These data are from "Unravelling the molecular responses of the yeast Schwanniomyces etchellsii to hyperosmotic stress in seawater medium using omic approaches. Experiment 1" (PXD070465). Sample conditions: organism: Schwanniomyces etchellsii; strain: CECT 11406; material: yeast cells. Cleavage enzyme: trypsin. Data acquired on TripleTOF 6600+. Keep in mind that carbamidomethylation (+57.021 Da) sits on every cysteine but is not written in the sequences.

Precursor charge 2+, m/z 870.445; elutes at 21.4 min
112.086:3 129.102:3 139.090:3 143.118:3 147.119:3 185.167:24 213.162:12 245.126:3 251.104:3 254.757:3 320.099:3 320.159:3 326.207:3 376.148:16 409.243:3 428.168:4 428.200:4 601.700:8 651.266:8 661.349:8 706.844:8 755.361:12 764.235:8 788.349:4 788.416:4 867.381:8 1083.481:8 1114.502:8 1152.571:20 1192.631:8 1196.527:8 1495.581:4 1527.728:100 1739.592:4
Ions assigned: y(1)-H2O = 129.102 | a(2) = 185.167 | b(2) = 213.162 | int YS = 251.104 | int PDY = 376.148 | y(6) = 661.349 | y(12)-H2O++ = 706.844 | y(13)-H2O++ = 755.361 | y(10) = 1152.571 | y(13) = 1527.728
ID: LVPDYSEFKSEINAK
Probability correct: 0.60
Competing matches: anything else, 0.40
Observed mass: 1738.875 Da